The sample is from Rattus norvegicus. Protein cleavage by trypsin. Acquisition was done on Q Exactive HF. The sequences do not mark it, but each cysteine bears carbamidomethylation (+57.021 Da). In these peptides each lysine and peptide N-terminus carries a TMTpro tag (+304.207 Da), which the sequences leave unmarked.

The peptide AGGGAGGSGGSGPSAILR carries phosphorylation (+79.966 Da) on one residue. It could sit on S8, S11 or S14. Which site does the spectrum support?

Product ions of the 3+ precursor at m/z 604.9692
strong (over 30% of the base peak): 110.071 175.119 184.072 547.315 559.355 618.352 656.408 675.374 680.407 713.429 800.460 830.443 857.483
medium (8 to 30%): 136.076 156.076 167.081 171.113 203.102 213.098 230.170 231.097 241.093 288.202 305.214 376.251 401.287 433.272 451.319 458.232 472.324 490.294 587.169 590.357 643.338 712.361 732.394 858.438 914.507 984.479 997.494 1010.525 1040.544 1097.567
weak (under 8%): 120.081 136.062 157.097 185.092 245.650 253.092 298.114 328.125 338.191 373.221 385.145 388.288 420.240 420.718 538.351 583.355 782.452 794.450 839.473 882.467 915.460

y8 at 800.460, y9 at 857.483 and y10 at 914.507 will fit S8 but will not fit S11. The assignment to S8 agrees with y6 at 656.408, y7 at 713.429 and y8 at 800.460, while the assignment to S14 does not. Assigned site S8: AGGGAGGS[+79.9663]GGSGPSAILR.

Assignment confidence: very strong
Labelled peaks:
| m/z | ion |
|---|---|
| 157.097 | internal-PS-CO |
| 167.081 | internal-PS-H2O |
| 175.119 | y1 |
| 185.092 | internal-PS |
| 288.202 | y2 |
| 305.214 | intact tag |
| 376.251 | b1 |
| 401.287 | y3 |
| 420.240 | y9-H2O++ |
| 433.272 | b2 |
| 472.324 | y4 |
| 490.294 | b3 |
| 547.315 | b4 |
| 559.355 | y5 |
| 590.357 | a5 |
| 618.352 | b5 |
| 656.408 | y6 |
| 675.374 | b6 |
| 713.429 | y7 |
| 732.394 | b7 |
| 782.452 | y8-H2O |
| 800.460 | y8 |
| 839.473 | y9-H2O |
| 857.483 | y9 |
| 858.438 | b9-H3PO4 |
| 914.507 | y10 |
| 915.460 | b10-H3PO4 |
| 1040.544 | y12-H3PO4 |
| 1097.567 | y13-H3PO4 |